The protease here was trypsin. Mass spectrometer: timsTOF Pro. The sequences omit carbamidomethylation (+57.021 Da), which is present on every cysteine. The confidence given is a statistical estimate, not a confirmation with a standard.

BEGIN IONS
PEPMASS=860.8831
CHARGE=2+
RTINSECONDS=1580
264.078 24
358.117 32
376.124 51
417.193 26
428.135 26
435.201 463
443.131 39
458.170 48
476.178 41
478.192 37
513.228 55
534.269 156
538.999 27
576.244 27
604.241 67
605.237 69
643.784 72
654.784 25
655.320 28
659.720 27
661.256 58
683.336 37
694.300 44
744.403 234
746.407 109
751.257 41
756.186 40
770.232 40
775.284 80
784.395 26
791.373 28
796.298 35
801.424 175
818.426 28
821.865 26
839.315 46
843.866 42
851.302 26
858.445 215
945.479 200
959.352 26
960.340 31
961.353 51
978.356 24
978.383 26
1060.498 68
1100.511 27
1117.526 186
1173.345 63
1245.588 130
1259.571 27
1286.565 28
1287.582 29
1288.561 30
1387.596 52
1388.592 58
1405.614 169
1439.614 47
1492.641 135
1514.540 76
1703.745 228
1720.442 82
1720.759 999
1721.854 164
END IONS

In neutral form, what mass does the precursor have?
A neutral mass of 1719.752 Da follows from (m/z − 1.00728) × 2.

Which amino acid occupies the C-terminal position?
Lysine, i.e. K.

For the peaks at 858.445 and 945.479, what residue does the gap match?
Delta = 87.034; match: serine (S) (residue mass 87.032).

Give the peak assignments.
1720.759 parent; 435.201 y3; 744.403 y6; 858.445 y8; 945.479 y9; 1117.526 y11; 801.424 y7; 1405.614 y13; 534.269 y4; 1492.641 y14; 1245.588 y12; 1060.498 y10; 604.241 b5; 1388.592 y13-17; 661.256 b6; 1387.596 y13-18; 458.170 b4-18; 694.300 y13-18^2; 476.178 b4; 960.340 b10-17; 1286.565 b13; 1100.511 y11-17; 576.244 a5; 417.193 y3-18; 784.395 y7-17; 959.352 b10-18

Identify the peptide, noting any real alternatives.
IDSCQGDSGGPLVCQK, probability 0.99

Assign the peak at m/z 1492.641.
m/z 1492.641 represents y14, namely the last 14 residues (SCQGDSGGPLVCQK), charge 1+.

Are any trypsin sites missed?
Missed cleavages: none.

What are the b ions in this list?
b4, b5, b6 and b13.

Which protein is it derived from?
Neurotrypsin (LOC113069507, A0A6P6MPS7, Carassius auratus), residues 491 to 506; number of other genes with the same peptide: 1.